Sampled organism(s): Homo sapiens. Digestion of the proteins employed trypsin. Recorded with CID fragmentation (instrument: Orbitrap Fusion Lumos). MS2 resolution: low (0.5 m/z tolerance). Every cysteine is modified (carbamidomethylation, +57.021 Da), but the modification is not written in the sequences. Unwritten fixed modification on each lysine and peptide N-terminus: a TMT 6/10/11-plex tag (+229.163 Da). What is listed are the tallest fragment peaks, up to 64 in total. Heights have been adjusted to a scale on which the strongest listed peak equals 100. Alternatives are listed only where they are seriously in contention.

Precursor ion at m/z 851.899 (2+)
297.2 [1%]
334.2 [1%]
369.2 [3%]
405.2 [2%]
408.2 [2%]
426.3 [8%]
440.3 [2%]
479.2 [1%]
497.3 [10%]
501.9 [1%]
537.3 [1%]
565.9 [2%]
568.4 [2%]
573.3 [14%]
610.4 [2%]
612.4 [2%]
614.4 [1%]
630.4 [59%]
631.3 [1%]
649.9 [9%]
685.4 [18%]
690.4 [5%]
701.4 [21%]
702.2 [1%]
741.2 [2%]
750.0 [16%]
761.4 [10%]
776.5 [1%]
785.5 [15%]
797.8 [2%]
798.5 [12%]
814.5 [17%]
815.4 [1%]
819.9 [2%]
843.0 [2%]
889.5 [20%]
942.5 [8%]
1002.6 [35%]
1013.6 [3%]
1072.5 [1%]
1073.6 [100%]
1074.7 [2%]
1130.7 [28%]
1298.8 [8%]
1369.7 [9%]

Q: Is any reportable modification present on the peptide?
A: Nope.

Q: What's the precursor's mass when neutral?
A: Neutral mass = 2 × (m/z − 1.00728) = 1701.783 Da.

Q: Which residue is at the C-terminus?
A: Aspartate, D.

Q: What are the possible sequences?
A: DCGGAAQLAGPAAEAD
Conf.: 0.99

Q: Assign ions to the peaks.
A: 405.2 y4, 573.3 y6, 630.4 y7, 701.4 y8, 814.5 y9, 942.5 y10, 1013.6 y11, 690.4 b5, 761.4 b6, 889.5 b7, 1002.6 b8, 1073.6 b9, 1130.7 b10, 1298.8 b12, 1369.7 b13, 843.0 prec-H2O^2+, 631.3 y7 M+1, 815.4 y9 M+1, 1074.7 b9 M+1

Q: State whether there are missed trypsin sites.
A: No missed sites.

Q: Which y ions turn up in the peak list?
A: y4, y6, y7, y8, y9, y10 and y11.

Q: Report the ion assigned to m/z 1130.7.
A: The signal at m/z 1130.7 corresponds to b10, namely the first 10 residues (DCGGAAQLAG), charge 1+.

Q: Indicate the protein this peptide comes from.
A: E3 ubiquitin-protein ligase RNF114 (RNF114, Q9Y508), residues 7 to 22.